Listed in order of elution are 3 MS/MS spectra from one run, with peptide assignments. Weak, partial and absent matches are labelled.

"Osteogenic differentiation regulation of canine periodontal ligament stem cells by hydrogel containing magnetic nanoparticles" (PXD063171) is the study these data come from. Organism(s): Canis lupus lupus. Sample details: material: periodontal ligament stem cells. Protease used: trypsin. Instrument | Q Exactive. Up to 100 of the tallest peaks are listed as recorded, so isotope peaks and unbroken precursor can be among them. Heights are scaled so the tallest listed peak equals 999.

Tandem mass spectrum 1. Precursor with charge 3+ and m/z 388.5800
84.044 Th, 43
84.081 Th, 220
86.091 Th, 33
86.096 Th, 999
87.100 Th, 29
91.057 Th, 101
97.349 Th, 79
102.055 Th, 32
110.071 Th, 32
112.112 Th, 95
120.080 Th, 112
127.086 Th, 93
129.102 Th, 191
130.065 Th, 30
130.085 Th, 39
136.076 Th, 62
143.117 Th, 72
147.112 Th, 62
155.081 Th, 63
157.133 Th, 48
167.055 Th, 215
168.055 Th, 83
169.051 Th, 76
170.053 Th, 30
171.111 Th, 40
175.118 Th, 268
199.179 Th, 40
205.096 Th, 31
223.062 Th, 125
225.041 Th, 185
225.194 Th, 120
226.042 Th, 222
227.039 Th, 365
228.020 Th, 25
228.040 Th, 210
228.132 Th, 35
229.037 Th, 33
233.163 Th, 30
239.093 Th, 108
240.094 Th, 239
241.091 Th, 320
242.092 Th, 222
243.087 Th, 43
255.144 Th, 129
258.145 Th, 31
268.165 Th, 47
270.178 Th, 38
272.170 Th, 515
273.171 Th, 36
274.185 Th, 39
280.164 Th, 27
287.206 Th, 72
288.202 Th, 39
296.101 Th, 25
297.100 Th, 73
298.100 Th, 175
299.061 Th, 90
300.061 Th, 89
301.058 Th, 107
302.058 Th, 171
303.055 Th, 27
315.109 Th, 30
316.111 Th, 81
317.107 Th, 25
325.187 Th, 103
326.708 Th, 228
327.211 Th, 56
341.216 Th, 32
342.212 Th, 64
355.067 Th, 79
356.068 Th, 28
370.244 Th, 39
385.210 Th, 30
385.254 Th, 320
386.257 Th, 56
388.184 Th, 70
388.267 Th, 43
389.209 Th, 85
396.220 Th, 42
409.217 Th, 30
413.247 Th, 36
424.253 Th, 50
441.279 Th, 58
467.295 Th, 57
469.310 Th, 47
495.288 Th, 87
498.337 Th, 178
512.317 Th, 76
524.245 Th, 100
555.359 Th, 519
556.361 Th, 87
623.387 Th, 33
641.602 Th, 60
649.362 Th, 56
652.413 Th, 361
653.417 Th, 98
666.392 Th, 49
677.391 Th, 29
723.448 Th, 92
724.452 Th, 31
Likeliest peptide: VGLK(carb)APGIIPR
ID confidence: 70%
Close rivals: (carb)-VGLKAPGIIPR (confidence 15%)
The site of the modification is ambiguous.
Fragment matches, assuming the first:
86.096  imm. L/I
87.100  imm. L/I M+1
127.086  internal PG-CO
129.102  a2
143.117  internal GL-CO
155.081  internal PG
171.111  internal GL
175.118  y1
255.144  y2-NH3
268.165  internal PGI
270.178  b3
272.170  y2
273.171  y2 M+1
325.187  b7-NH3++
326.708  y6++
327.211  y6++ M+1
342.212  internal GLK(carb)
385.254  y3
386.257  y3 M+1
413.247  internal GLK(carb)A
424.253  b4-NH3
441.279  b4
495.288  b5-NH3
498.337  y4
512.317  b5
555.359  y5
556.361  y5 M+1
649.362  b7-NH3
652.413  y6
653.417  y6 M+1
666.392  b7
723.448  y7
724.452  y7 M+1

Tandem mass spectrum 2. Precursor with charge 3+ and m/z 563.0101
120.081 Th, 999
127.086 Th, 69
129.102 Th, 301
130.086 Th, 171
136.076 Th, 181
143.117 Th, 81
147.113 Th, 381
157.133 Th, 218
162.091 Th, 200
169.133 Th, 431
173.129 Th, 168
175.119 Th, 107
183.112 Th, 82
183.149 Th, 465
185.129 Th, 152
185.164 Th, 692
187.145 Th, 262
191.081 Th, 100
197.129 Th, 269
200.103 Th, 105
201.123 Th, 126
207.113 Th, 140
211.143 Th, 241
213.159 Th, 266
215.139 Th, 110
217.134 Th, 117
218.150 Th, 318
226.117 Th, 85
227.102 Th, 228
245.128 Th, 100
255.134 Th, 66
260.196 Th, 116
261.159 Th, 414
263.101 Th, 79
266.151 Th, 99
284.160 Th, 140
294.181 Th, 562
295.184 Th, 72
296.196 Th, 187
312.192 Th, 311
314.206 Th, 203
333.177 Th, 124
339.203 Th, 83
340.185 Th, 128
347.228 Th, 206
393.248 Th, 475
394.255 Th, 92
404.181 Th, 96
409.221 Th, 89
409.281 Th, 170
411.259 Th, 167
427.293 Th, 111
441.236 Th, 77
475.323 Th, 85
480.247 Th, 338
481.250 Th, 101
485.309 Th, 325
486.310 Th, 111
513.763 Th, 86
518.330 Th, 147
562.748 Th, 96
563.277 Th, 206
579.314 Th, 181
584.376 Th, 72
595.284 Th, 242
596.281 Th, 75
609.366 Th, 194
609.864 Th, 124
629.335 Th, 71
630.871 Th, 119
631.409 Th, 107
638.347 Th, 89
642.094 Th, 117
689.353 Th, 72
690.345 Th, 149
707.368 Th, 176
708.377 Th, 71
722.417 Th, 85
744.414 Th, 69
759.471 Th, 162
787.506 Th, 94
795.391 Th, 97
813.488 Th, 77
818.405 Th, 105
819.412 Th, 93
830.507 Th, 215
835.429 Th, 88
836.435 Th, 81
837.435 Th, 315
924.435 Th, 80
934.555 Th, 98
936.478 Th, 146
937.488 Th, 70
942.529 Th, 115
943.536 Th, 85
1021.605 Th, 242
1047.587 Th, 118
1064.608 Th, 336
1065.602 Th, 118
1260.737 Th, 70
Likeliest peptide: LVTLPVSFAQLK(carb)SLK
ID confidence: 90%
Calculated monoisotopic mass: 1686.0080 Da | Explained intensity: 40% | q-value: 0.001 | Stretches of unproven order: L1-V2, P5-V6, S7-F8
Fragment matches:
120.081  imm. F
129.102  y1-H2O
130.086  y1-NH3
147.113  y1
185.164  a2
213.159  b2
260.196  y2
266.151  internal PVS-H2O
284.160  internal PVS
294.181  internal TLP-H2O
295.184  internal TLP-H2O M+1
296.196  b3-H2O
312.192  internal TLP
314.206  b3
347.228  y3
409.281  b4-H2O
411.259  internal VTLP
427.293  b4
485.309  internal LK(carb)SL
486.310  internal LK(carb)SL M+1
518.330  y4
630.871  y11++
631.409  y5
759.471  y6
813.488  y7-NH3
830.507  y7
1047.587  y9-NH3
1064.608  y9
1260.737  y11

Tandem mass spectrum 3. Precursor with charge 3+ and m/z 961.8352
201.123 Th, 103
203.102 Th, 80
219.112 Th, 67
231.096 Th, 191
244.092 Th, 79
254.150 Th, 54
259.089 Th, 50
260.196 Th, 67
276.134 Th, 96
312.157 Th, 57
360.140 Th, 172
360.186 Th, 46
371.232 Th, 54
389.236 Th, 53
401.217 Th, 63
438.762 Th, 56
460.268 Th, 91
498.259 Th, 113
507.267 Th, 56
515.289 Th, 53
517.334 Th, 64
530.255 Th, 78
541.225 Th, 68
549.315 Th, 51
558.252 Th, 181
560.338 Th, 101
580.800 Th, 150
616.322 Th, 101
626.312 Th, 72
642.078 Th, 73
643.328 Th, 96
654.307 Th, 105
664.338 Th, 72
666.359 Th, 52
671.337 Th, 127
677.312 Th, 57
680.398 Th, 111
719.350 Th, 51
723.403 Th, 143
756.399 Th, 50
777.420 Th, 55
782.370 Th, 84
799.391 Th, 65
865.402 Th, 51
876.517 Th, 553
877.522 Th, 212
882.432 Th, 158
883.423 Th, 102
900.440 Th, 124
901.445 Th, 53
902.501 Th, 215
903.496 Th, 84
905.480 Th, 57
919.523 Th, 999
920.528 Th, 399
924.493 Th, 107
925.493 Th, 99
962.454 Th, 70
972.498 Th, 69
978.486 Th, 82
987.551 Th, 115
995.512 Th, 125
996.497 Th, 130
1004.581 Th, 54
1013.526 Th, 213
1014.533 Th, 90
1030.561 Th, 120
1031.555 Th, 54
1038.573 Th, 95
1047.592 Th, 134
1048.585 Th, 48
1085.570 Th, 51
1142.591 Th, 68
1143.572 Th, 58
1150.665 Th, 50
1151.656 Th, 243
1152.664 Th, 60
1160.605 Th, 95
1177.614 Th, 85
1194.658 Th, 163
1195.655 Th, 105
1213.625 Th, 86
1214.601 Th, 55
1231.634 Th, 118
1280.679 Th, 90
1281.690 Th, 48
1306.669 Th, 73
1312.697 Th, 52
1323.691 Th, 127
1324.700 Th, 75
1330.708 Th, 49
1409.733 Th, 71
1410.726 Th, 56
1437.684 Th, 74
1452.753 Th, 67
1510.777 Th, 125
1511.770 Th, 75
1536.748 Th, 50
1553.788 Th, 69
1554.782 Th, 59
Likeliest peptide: LSENNIQTIFAVTEEFQPVYK(carb)ELK
ID confidence: 90%
Calculated monoisotopic mass: 2882.4702 Da | Explained intensity: 61% | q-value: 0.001 | Stretches of unproven order: L1-S2, E3-N5, P18-V19, L23-K24
Fragment matches:
201.123  b2
203.102  internal TE-CO
219.112  internal FA
231.096  internal TE
244.092  internal EN
260.196  y2
276.134  internal FQ
312.157  b3-H2O
360.140  internal TEE
371.232  y3-H2O
389.236  y3
460.268  y7++
515.289  y8-H2O++
530.255  a5
541.225  b5-NH3
558.252  b5
560.338  y4
654.307  b6-NH3
671.337  b6
723.403  y5
782.370  b7-NH3
799.391  b7
882.432  b8-H2O
883.423  b8-NH3
900.440  b8
901.445  b8 M+1
902.501  y7-NH3
919.523  y7
920.528  y7 M+1
995.512  b9-H2O
996.497  b9-NH3
1013.526  b9
1014.533  b9 M+1
1030.561  y8-NH3
1047.592  y8
1142.591  b10-H2O
1143.572  b10-NH3
1160.605  b10
1177.614  y9-NH3
1194.658  y9
1195.655  y9 M+1
1213.625  b11-H2O
1214.601  b11-NH3
1231.634  b11
1306.669  y10-NH3
1312.697  b12-H2O
1323.691  y10
1324.700  y10 M+1
1330.708  b12
1452.753  y11
1536.748  y12-NH3
1553.788  y12
1554.782  y12 M+1